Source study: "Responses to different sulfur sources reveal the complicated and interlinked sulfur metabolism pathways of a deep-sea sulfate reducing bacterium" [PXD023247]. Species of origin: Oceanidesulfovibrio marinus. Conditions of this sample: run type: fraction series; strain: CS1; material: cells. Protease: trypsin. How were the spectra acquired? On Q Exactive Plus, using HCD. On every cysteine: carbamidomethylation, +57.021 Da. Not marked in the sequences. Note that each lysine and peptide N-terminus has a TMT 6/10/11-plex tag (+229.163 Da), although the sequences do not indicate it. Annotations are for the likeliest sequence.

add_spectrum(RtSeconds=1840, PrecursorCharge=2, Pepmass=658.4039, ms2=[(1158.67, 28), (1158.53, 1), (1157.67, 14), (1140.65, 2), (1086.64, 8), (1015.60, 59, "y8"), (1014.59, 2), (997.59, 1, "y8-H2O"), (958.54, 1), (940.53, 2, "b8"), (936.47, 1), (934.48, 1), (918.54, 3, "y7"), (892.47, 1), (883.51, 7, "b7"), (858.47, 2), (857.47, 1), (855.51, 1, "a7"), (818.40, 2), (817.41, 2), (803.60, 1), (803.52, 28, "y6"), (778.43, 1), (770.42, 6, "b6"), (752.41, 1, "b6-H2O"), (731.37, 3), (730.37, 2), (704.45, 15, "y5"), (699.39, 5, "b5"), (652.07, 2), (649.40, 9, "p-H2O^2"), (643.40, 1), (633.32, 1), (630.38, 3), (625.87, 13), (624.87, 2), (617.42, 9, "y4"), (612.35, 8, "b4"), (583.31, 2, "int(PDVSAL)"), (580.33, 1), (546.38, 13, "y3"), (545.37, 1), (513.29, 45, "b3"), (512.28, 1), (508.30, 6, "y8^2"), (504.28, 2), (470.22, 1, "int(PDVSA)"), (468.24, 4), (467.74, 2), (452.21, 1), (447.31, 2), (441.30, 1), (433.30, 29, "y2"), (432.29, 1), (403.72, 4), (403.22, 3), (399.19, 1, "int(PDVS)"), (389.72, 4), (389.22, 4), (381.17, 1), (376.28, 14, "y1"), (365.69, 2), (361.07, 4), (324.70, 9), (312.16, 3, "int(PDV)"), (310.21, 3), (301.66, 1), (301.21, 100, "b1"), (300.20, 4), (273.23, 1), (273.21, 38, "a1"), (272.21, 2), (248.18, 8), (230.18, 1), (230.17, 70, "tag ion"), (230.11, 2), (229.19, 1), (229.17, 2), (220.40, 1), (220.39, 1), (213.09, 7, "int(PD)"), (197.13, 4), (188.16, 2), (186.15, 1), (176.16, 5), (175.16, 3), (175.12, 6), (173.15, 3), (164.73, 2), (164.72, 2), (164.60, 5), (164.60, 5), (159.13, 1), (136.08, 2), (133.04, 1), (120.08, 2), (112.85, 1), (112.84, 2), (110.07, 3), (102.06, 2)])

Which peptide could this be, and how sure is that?
APDVSALGK
Chance of being right: 99%

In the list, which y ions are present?
y1, y2, y3, y4, y5, y6, y7 and y8.